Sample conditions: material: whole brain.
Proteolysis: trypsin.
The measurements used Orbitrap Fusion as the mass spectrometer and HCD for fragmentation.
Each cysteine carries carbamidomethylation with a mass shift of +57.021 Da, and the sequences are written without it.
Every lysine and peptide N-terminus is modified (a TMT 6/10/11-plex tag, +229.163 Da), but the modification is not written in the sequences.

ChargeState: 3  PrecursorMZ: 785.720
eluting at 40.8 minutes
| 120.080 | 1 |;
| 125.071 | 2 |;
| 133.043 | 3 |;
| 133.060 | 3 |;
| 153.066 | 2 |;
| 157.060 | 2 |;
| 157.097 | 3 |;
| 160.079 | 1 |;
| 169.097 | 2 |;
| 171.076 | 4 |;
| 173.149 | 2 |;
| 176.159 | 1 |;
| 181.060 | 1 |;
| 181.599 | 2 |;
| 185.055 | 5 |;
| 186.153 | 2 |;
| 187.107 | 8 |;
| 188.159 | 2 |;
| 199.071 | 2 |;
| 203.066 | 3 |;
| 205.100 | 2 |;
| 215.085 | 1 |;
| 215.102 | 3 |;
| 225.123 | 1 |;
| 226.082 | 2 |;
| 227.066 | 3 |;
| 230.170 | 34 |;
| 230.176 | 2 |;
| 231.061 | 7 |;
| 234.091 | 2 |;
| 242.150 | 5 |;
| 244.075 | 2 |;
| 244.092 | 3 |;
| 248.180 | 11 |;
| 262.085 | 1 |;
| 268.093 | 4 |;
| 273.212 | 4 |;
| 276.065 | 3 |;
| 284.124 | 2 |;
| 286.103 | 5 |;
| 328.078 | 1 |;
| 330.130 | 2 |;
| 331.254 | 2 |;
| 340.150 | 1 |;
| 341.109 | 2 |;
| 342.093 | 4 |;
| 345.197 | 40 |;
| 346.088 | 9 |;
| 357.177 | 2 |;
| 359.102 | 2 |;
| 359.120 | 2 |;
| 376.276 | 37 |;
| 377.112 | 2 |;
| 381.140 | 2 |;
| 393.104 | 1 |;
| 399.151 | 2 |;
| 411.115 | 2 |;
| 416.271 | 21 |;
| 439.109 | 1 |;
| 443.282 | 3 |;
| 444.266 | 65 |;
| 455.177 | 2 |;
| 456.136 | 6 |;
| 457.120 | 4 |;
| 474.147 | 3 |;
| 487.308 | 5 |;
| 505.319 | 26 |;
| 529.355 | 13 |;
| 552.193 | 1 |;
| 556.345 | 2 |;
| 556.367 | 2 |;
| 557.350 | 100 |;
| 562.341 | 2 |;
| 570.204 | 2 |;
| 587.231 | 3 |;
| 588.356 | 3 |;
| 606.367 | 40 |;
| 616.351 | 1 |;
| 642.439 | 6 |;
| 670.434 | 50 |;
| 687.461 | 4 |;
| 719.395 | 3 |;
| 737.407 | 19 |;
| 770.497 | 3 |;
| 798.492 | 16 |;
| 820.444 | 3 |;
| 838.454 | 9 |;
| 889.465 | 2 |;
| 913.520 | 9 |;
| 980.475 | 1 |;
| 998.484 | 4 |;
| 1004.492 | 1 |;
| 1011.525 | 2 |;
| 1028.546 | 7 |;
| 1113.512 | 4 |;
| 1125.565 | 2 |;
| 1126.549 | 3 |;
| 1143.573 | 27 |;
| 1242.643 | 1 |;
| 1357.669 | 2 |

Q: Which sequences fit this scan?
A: DVILQDDDVDCTMTEK
Match confidence: confident, 99%

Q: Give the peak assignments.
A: {"C(cam) immonium": 133.043, "DV-CO internal": 187.107, "DD-CO internal": 203.066, "DV internal": 215.102, "cleaved tag": 230.170, "DD internal": 231.061, "CT-CO internal": 234.091, "LQ internal": 242.150, "CT-H2O internal": 244.075, "QD internal": 244.092, "CT internal": 262.085, "DC internal": 276.065, "DDV internal": 330.130, "b1": 345.197, "DDD internal": 346.088, "LQD internal": 357.177, "DCT-H2O internal": 359.102, "QDD internal": 359.120, "y1": 376.276, "DCT internal": 377.112, "a2": 416.271, "b2": 444.266, "QDDD internal": 474.147, "y2-H2O": 487.308, "y2": 505.319, "a3": 529.355, "b3": 557.350, "y3-H2O": 588.356, "y3": 606.367, "a4": 642.439, "b4": 670.434, "y4-H2O": 719.395, "y4": 737.407, "a5": 770.497, "b5": 798.492, "y5-H2O": 820.444, "y5": 838.454, "b6": 913.520, "y6-H2O": 980.475, "y6": 998.484, "b7-NH3": 1011.525, "b7": 1028.546, "y7": 1113.512, "b8-H2O": 1125.565, "b8-NH3": 1126.549, "b8": 1143.573, "b9": 1242.643, "b10": 1357.669}

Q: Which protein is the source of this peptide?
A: Protein kinase C epsilon type (Prkce, P09216), residues 442 to 457.

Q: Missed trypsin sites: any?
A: None.

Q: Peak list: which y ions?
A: y1, y2, y3, y4, y5, y6 and y7.

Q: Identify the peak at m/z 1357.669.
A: Assignment for m/z 1357.669: b10, i.e. the first 10 residues (DVILQDDDVD), charge 1+.